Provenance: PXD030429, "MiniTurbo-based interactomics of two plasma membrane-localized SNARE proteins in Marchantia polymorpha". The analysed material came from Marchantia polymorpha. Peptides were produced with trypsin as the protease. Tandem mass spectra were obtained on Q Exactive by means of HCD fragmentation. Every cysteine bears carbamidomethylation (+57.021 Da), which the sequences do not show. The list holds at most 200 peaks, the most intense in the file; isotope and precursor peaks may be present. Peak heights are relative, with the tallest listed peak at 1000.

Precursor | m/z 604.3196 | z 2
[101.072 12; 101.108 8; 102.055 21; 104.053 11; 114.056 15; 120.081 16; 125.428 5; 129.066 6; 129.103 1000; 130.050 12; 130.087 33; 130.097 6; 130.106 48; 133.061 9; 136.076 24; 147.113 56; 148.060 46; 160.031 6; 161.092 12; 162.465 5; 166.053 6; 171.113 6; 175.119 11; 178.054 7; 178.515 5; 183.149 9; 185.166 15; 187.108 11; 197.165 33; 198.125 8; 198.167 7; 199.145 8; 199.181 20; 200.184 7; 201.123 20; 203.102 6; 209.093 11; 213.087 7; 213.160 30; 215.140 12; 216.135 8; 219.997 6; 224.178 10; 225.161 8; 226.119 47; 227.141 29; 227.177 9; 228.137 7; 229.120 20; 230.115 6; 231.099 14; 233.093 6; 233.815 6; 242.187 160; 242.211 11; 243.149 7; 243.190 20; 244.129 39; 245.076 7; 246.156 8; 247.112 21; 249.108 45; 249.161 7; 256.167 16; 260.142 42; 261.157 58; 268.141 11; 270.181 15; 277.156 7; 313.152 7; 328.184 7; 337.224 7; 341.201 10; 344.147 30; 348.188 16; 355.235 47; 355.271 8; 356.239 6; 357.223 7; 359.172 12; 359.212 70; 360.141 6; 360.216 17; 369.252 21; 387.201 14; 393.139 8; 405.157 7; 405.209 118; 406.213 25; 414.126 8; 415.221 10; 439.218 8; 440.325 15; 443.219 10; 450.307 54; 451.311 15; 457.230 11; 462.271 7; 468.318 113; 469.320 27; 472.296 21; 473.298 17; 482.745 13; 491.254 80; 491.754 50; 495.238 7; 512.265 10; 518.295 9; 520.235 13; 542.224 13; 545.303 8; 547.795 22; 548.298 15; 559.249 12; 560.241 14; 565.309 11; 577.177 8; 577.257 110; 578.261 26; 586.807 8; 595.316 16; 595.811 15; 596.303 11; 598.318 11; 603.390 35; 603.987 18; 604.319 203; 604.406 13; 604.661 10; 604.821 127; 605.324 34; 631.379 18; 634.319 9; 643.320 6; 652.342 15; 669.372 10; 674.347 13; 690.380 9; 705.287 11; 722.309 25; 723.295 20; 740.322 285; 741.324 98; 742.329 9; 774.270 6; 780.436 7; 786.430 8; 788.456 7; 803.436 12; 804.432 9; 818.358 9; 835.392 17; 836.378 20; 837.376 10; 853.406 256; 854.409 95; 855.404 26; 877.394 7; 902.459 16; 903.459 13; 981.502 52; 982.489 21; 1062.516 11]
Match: [Acetyl]-ALKIYGDGSNK - secure, 99%
Modifications: acetylation on the N-terminus; Error: +0.2 ppm; Bond coverage: 10 of 10; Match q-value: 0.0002; Source protein: Uncharacterized protein (Mp_7g04100, A0AAF6BVZ3); Residues: 2-12; Neutral mass: 1206.625 Da
Interpreted peaks: 101.108 (K immonium), 114.056 (b1), 129.103 (y1-H2O), 130.087 (y1-NH3), 136.076 (Y immonium), 147.113 (y1), 199.145 (a2), 227.141 (b2), 242.187 (internal-LK), 243.190 (internal-LK 13C), 244.129 (y2-NH3), 249.161 (internal-IY-CO), 261.157 (y2), 277.156 (internal-IY), 337.224 (b3-H2O), 348.188 (y3), 355.235 (b3), 355.271 (internal-LKI), 356.239 (b3 13C), 387.201 (y4-H2O), 393.139 (internal-YGDG), 405.209 (y4), 406.213 (y4 13C), 440.325 (a4), 450.307 (b4-H2O), 451.311 (b4-H2O 13C), 462.271 (internal-KIYG), 468.318 (b4), 469.320 (b4 13C), 482.745 (y9-NH3(2+)), 491.254 (y9(2+)), 491.754 (y9(2+) 13C), 520.235 (y5), 547.795 (y10(2+)), 548.298 (y10(2+) 13C), 559.249 (y6-H2O), 560.241 (y6-NH3), 577.257 (y6), 578.261 (y6 13C), 595.316 (precursor-H2O(2+)), 603.390 (a5), 604.319 (precursor(2+)), 604.821 (precursor(2+) 13C), 605.324 (precursor(2+) 13C2), 631.379 (b5), 722.309 (y7-H2O), 723.295 (y7-NH3), 740.322 (y7), 741.324 (y7 13C), 742.329 (y7 13C2), 803.436 (b7), 835.392 (y8-H2O), 836.378 (y8-NH3), 837.376 (y8-NH3 13C), 853.406 (y8), 854.409 (y8 13C), 981.502 (y9)